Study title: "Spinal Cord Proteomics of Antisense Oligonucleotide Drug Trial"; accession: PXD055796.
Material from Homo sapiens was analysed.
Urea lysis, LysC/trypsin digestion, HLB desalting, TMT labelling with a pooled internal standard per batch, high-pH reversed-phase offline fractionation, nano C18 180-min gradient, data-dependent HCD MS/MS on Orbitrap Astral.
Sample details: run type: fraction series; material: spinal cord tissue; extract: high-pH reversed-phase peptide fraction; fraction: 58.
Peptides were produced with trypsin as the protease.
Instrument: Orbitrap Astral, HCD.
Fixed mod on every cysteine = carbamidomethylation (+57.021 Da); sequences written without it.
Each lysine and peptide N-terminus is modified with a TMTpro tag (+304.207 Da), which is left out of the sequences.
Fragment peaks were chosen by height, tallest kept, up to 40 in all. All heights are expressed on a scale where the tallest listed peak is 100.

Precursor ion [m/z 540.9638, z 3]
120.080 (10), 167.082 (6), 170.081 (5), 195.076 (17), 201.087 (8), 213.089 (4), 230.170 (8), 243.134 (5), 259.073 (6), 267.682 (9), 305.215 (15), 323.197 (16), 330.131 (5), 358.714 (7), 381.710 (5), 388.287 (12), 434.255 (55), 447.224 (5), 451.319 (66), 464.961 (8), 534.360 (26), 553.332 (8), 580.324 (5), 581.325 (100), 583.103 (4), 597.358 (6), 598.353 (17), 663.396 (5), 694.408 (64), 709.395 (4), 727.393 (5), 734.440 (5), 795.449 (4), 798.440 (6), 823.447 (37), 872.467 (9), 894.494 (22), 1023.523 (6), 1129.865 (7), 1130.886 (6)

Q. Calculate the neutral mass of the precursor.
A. The expression (m/z − 1.00728) × 3 evaluates to 1619.870 Da.

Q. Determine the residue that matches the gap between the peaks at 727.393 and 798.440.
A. It works out to 71.047, which fits alanine (A) (residue mass 71.037).

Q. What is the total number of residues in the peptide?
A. Number of residues: 8.

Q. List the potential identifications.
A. EFIEAEM[Oxidation]K - 0.99

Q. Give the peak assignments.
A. immonium F (120.080); internal EA (201.087); internal IE (243.134); intact tag (305.215); internal EAE (330.131); b1 (434.255); y1 (451.319); y2-CH4SO (534.360); a2 (553.332); b2 (581.325); y2 (598.353); y3-CH4SO (663.396); b3 (694.408); y3-H2O (709.395); y3 (727.393); y4-CH4SO (734.440); a4 (795.449); y4 (798.440); b4 (823.447); b5 (894.494); b6 (1023.523)

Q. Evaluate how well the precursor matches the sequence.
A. A theoretical m/z of 540.9648 puts the error at -1.9 ppm.

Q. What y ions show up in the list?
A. y1, y2, y3 and y4.

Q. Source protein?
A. NAD(P) transhydrogenase, mitochondrial (NNT, Q13423), residues 295 to 302.

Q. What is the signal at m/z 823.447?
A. The signal at m/z 823.447 corresponds to b4, namely the first 4 residues (EFIE), charge 1+.